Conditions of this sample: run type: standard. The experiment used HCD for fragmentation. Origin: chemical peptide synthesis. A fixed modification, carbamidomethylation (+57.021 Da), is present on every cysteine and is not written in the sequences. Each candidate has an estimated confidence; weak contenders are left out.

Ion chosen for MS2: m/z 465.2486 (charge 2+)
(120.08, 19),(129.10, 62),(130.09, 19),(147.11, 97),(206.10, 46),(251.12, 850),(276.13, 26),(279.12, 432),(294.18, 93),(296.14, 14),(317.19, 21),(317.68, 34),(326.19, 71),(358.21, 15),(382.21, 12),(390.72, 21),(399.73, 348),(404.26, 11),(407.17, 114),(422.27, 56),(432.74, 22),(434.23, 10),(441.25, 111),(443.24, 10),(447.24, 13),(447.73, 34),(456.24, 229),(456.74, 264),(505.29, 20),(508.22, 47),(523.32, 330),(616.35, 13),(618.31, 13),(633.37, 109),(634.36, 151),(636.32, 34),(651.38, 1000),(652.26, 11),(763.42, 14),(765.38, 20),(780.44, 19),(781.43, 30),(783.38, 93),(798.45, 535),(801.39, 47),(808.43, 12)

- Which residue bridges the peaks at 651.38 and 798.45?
  Gap of 147.07 observed, consistent with residue mass 147.07 for phenylalanine (F).

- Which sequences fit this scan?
  MFQTKFK
Reliability: 99%

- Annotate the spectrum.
  imm. F 120.08, y1-H2O 129.10, y1-NH3 130.09, y1 147.11, a2 251.12, FQ internal 276.13, b2 279.12, y2 294.18, y5-H2O²⁺ 317.19, y5-NH3²⁺ 317.68, y5²⁺ 326.19, QTK internal 358.21, y6-H2O²⁺ 390.72, y6²⁺ 399.73, b3 407.17, y3 422.27, precursor-H2O²⁺ 456.24, precursor-NH3²⁺ 456.74, b4 508.22, y4 523.32, b5-H2O 618.31, y5-H2O 633.37, y5-NH3 634.36, b5 636.32, y5 651.38, b6-H2O 765.38, y6-H2O 780.44, b6 783.38, y6 798.45